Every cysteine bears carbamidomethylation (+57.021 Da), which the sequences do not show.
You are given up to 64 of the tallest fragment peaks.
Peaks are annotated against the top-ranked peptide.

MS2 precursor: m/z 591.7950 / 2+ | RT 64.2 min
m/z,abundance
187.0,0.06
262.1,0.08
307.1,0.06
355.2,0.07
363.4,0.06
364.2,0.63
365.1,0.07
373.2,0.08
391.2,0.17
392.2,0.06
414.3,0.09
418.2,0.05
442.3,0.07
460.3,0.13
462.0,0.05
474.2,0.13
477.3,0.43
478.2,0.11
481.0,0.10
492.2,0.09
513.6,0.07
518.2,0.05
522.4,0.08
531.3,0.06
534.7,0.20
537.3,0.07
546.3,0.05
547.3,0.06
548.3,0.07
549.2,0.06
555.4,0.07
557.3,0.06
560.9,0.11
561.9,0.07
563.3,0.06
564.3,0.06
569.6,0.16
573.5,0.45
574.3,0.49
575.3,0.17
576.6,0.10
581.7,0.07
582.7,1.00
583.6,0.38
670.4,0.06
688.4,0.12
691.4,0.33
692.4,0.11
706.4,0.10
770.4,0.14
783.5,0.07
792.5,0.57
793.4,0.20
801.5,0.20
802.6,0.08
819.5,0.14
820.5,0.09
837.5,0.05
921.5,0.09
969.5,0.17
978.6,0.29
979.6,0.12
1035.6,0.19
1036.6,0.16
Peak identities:
m/z 307.1: y2 +CK
m/z 364.2: y3 +G
m/z 477.3: y4 +L
m/z 691.4: y6 +TL
m/z 792.5: y7 +T
m/z 921.5: y8 +E
m/z 978.6: y9 +G
m/z 1035.6: y10 +G
m/z 518.2: y10^2
m/z 262.1: b3 +FGG
m/z 391.2: b4 +E
m/z 492.2: b5 +T
m/z 706.4: b7 +TL
m/z 819.5: b8 +L
m/z 460.3: y4-NH3
m/z 481.0: y9-H2O^2
m/z 187.0: b2-H2O
m/z 373.2: b4-H2O
m/z 474.2: b5-H2O
m/z 688.4: b7-H2O
m/z 801.5: b8-H2O
m/z 582.7: precursor-H2O^2
m/z 365.1: y3 M+1
m/z 392.2: b4 M+1
m/z 478.2: y4 M+1
m/z 692.4: y6 M+1
m/z 793.4: y7 M+1
m/z 802.6: b8-H2O M+1
m/z 820.5: b8 M+1
m/z 979.6: y9 M+1
Likeliest peptide: FGGETTLLGCK
Certainty: confident, 99%
Other candidates: none in contention
PTMs: only the fixed ones | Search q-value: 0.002 | Taxon: Thermaerobacillus caldiproteolyticus | Termini: one end was not made by the enzyme | Stretches of unproven order: T6-L7, C10-K11

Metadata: This one is from Thermaerobacillus caldiproteolyticus. Peptides were generated by digestion with trypsin. These are CID spectra acquired on LTQ Orbitrap Elite. MS2 resolution: low (0.5 m/z tolerance).